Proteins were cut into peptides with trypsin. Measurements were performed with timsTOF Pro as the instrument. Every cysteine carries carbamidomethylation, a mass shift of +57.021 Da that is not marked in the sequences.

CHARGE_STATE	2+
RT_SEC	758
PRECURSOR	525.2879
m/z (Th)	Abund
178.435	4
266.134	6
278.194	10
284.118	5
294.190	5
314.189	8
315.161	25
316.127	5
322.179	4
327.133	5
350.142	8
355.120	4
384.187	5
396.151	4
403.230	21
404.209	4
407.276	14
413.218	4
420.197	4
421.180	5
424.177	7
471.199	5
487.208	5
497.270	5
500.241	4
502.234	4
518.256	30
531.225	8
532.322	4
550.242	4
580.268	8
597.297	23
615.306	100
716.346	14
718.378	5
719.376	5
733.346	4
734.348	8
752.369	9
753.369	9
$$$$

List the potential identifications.
- LALHPDAQGK (99%)

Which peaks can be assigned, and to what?
y3-17: 315.161
int HPD: 350.142
y4: 403.230
int HPDA: 421.180
y5-18: 500.241
y5: 518.256
b5: 532.322
y6-18: 597.297
y6: 615.306
b7: 718.378
y7-18: 734.348
y7: 752.369

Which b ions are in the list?
b5 and b7.

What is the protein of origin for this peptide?
Serpin domain-containing protein (A0A8C2AMV3, Cyprinus carpio), residues 78 to 87; number of other genes with the same peptide: 2.